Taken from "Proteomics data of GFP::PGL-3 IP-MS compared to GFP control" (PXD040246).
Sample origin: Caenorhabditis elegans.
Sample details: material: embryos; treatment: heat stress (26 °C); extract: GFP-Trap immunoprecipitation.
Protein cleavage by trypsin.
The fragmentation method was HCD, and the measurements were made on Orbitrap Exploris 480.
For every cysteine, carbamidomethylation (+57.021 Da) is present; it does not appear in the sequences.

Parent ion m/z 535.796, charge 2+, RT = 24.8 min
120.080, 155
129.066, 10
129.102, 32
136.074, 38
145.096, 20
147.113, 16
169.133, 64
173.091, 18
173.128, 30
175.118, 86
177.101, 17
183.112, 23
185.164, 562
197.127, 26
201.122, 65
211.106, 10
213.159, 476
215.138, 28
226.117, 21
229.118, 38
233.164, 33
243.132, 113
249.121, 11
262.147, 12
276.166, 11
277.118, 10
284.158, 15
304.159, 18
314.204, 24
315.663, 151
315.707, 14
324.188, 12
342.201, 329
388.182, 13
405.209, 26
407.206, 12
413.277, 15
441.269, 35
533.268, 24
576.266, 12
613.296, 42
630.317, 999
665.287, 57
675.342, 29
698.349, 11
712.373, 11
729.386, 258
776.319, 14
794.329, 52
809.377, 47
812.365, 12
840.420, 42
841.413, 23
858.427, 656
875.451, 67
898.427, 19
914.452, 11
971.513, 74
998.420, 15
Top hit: VLEVPQTER (prob. 50%); alternatively VIEVPQTER (prob. 50%)
The sequence fits with Ile and with Leu.
Measured neutral mass: 1069.577 Da
Peak labels (top candidate): 169.133 is int(VP-CO), 175.118 is y1, 185.164 is a2, 197.127 is int(VP), 201.122 is int(EV-CO), 211.106 is int(EV-H2O), 213.159 is b2, 215.138 is int(LE-CO), 226.117 is int(PQ), 229.118 is int(EV), 243.132 is int(LE), 304.159 is y2, 314.204 is a3, 315.663 is y5^2+, 324.188 is b3-H2O, 342.201 is b3, 388.182 is y3-NH3, 405.209 is y3, 413.277 is a4, 441.269 is b4, 533.268 is y4, 613.296 is y5-NH3, 630.317 is y5, 729.386 is y6, 840.420 is y7-H2O, 858.427 is y7, 971.513 is y8